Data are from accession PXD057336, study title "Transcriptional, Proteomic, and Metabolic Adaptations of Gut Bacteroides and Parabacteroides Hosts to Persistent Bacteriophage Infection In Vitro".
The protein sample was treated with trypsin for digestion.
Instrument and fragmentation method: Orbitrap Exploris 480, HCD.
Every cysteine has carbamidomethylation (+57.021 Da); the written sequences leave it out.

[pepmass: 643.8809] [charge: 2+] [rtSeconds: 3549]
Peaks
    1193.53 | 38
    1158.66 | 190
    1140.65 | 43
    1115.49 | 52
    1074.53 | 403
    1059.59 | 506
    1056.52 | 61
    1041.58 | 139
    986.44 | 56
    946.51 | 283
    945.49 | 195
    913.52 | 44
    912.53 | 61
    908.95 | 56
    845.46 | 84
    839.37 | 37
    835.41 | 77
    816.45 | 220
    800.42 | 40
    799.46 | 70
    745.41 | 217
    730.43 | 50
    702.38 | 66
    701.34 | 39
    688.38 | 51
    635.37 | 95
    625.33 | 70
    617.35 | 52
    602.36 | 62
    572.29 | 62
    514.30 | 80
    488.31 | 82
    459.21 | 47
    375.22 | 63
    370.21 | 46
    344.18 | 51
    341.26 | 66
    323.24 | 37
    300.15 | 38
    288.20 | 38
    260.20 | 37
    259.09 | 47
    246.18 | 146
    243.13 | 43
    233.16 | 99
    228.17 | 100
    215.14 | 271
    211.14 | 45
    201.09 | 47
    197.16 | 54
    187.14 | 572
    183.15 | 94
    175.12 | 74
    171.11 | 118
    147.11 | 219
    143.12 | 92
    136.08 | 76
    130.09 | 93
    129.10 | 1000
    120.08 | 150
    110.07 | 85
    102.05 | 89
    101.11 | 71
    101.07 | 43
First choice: KVITDELIEVK - 99%
Mods: none | Intensity explained: 47% | Neutral mass: 1285.747 Da | Order not fixed by the main ion series: E6-L7
Fragment matches:
101.11,a1
102.05,immonium E
129.10,y1-H2O
130.09,y1-NH3
147.11,y1
211.14,b2-NH3
228.17,b2
246.18,y2
323.24,b3-H2O
341.26,b3
375.22,y3
459.21,internal-ITDE
488.31,y4
635.37,prec-NH3²⁺
730.43,y6
799.46,b7
845.46,y7
912.53,b8
946.51,y8
1041.58,b9
1059.59,y9
1140.65,b10
1158.66,y10
Another precursor seems to contribute: TLEEAGAEVELK (2+), giving b2 215.14, y2 260.20, b3 344.18, y5 617.35, y6 688.38, y7 745.41, y8 816.45, y9 945.49, y10 1074.53